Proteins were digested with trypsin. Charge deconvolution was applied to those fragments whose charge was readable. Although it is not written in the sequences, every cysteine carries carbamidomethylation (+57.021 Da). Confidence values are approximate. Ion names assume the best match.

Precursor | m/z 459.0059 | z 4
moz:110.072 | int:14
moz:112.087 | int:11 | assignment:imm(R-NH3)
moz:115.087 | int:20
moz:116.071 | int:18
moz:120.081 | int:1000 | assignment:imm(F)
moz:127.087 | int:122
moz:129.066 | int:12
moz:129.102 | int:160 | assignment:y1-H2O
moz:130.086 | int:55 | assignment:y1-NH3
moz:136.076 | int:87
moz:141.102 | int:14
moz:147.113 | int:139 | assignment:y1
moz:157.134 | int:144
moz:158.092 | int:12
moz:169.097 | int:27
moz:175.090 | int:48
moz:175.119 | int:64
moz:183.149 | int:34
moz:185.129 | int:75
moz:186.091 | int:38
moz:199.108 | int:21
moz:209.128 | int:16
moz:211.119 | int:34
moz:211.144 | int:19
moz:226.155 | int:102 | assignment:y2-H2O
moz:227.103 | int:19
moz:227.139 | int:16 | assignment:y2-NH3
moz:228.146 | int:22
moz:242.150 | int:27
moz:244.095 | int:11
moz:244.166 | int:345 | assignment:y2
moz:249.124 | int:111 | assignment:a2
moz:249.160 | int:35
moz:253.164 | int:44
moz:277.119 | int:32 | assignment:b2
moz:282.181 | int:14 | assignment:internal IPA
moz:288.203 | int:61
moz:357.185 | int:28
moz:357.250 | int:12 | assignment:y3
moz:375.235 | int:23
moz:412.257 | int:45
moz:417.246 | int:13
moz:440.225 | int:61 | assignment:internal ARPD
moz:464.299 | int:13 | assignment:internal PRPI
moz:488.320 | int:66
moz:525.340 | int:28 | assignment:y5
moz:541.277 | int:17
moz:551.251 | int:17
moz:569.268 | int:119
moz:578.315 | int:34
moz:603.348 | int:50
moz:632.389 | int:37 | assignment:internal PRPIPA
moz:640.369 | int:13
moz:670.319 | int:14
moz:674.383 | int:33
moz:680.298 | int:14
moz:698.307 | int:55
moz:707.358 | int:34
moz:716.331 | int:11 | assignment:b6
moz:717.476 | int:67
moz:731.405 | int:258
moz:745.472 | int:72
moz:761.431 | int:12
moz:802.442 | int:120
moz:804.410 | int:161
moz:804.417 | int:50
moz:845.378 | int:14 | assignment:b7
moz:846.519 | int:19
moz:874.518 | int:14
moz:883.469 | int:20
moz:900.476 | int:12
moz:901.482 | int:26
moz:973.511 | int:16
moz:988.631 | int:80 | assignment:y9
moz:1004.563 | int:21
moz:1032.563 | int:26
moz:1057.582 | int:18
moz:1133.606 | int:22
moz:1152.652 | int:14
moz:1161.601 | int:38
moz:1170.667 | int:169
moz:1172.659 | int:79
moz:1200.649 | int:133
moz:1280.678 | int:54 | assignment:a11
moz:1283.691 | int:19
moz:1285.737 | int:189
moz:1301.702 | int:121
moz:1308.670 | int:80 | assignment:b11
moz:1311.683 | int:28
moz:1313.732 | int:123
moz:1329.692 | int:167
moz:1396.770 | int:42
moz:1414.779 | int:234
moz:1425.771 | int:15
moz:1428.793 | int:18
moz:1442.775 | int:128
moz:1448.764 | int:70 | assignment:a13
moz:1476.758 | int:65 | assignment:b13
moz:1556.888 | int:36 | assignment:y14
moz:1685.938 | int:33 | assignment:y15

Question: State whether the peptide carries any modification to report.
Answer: No.

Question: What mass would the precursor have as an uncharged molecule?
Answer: The value is 1831.994 Da, the product of (m/z − 1.00728) and 4.

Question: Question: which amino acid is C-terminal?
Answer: Lysine, K.

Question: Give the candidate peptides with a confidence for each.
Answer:
1) FEARPDEPRPIPALPK - confident, 99%

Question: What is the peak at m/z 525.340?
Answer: m/z 525.340 represents y5, namely the last 5 residues (PALPK), charge 1+.